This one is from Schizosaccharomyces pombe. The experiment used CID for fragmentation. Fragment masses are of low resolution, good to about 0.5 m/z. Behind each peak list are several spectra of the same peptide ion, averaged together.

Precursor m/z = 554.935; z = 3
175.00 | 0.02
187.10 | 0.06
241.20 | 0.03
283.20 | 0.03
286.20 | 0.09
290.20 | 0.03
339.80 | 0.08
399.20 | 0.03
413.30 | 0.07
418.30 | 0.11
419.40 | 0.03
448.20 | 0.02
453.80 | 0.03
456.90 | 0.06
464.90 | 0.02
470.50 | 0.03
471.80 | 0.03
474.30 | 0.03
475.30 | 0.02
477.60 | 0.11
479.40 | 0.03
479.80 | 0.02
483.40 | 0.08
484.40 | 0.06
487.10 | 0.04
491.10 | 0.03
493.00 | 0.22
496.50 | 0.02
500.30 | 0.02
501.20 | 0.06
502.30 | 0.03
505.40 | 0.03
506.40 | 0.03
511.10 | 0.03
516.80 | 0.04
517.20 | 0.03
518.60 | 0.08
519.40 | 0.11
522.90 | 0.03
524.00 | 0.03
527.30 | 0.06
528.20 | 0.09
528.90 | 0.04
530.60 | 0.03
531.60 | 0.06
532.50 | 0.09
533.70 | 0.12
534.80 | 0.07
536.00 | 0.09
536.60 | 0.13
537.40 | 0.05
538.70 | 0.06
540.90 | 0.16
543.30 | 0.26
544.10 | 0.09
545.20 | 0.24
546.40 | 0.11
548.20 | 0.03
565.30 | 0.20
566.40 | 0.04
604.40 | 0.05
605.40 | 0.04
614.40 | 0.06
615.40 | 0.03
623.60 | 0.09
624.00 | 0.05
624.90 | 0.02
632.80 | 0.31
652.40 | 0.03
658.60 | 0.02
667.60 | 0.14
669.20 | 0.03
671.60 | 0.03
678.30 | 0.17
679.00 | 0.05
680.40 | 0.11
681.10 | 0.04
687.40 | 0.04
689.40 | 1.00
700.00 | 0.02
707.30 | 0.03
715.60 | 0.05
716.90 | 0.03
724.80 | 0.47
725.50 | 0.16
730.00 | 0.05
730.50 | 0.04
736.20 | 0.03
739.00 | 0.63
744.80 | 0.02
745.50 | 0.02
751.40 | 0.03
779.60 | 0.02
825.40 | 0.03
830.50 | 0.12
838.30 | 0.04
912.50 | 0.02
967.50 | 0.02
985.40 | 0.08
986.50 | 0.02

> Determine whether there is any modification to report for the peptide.
Yes, as follows: oxidation on M12.

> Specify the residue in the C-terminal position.
Arginine, i.e. R.

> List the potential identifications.
DAVIGHGTSFLM(+15.99)QDR
Est. probability: 0.99

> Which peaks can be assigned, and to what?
{"b2": 187.10, "b3": 286.20, "y2": 290.20, "y5^2": 339.80, "b4": 399.20, "y3": 418.30, "y3 iso1": 419.40, "y13^3 or b10^2": 493.00, "y9^2": 536.00, "b11-18^2": 540.90, "y4": 565.30, "y4 iso1": 566.40, "b12^2": 623.60, "y11^2": 632.80, "y5": 678.30, "y12-18^2": 680.40, "y12^2": 689.40, "y13^2": 739.00, "b8": 751.40, "y6": 825.40, "y7": 912.50, "b10": 985.40, "b10 iso1": 986.50}

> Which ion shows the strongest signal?
The ion y12^2 gives the peak at m/z 689.40; it corresponds to the last 12 residues (IGHGTSFLMQDR), charge 2+.

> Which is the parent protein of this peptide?
Probable DNA-directed RNA polymerase I subunit RPA2 (rpa2, Q9P7X8), residues 1062 to 1076.

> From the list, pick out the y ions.
y2, y3, y4, y5, y6, y7, y9, y11, y12 and y13.

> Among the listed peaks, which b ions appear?
b2, b3, b4, b8, b10 and b12.